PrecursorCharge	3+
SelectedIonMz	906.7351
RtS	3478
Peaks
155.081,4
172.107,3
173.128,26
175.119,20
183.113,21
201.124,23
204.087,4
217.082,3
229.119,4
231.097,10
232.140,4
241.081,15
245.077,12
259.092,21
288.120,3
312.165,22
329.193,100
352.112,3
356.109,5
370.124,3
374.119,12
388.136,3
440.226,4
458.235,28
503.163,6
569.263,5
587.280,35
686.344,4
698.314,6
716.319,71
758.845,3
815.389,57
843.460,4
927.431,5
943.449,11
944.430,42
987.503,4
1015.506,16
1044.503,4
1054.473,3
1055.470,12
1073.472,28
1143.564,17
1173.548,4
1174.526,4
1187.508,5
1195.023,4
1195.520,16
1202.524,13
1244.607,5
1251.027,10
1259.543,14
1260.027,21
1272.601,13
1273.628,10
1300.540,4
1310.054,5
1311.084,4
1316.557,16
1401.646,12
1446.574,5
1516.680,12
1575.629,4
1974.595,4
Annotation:
y1+ 175.119
y2+ 232.140
y3+ 329.193
y4+ 458.235
y5+ 587.280
y6+ 716.319
y7+ 815.389
y8+ 944.430
y9+ 1073.472
y10+ 1202.524
y12+ 1446.574
y13+ 1575.629
y20++ 1195.023
y21++ 1259.543
y22++ 1310.054
b2+ 201.124
b9+ 1015.506
b10+ 1143.564
b11+ 1272.601
b12+ 1401.646
b13+ 1516.680
b13++ 758.845
b20++ 1195.520
y3-NH3+ 312.165
y4-H2O+ 440.226
y5-H2O+ 569.263
y6-H2O+ 698.314
y9-H2O+ 1055.470
y21-NH3++ 1251.027
b2-H2O+ 183.113
a2+ 173.128
a11+ 1244.607
internal PG 155.081
internal ED-CO 217.082
internal EV 229.119
internal TE 231.097
internal EE-H2O 241.081
internal ED 245.077
internal EE 259.092
internal TEG 288.120
internal EED-H2O 356.109
internal EEE-H2O 370.124
internal EED 374.119
internal EEE 388.136
internal EEDE 503.163
Suggested sequence: VTEGTIREEQEEDEEEVEEEPGR
Confidence: 0.99
Not ruled out: none
Modified residues: none | Formula: C109H172N30O51 | Intensity explained: 87% | Bonds covered: 17 of 22 | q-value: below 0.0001 | Protein's organism: Equus caballus | Stretches of unproven order: G4-E9

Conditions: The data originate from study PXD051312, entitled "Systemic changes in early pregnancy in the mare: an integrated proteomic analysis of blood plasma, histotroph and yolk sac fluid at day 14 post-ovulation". The sample analysed here came from Equus caballus. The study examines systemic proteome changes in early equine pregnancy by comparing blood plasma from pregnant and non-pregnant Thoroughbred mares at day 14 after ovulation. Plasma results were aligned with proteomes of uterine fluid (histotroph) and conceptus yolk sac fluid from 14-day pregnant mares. The digest was prepared with trypsin. The peptide ions were fragmented by HCD.